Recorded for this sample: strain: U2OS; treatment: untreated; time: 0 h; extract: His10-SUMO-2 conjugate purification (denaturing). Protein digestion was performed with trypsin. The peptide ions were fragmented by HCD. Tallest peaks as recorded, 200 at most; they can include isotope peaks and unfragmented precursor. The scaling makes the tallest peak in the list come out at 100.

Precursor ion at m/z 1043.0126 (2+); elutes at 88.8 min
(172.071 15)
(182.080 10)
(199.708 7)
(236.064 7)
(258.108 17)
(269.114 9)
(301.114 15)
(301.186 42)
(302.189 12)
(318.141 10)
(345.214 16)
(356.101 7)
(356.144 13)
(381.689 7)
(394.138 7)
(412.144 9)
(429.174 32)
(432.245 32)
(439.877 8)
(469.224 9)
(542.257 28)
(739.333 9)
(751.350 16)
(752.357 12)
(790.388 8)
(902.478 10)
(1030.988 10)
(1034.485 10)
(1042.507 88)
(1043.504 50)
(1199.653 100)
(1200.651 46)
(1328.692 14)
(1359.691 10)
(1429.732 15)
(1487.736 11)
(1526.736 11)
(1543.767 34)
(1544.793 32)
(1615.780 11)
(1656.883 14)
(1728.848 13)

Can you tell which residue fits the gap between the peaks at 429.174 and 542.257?
Subtraction gives 113.083, which matches the residue mass of leucine or isoleucine (L/I) (113.084).

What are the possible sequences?
(+43.01)-QEQINTEPLEDTVLSPTK, probability 90%

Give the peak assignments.
| m/z | ion |
|---|---|
| 1199.653 | y11+ |
| 1200.651 | y11+ M+1 |
| 429.174 | b3+ |
| 432.245 | y4+ |
| 542.257 | b4+ |
| 258.108 | internal-EQ |
| 345.214 | y3+ |
| 172.071 | b1+ |
| 1429.732 | y13+ |
| 301.114 | b2+ |
| 1328.692 | y12+ |
| 1656.883 | y15+ |
| 412.144 | b3-NH3+ |
| 739.333 | b6-H2O+ |

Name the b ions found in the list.
b1, b2, b3 and b4.

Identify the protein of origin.
DNA-directed RNA polymerase I subunit RPA34 (POLR1G, O15446), residues 271 to 288.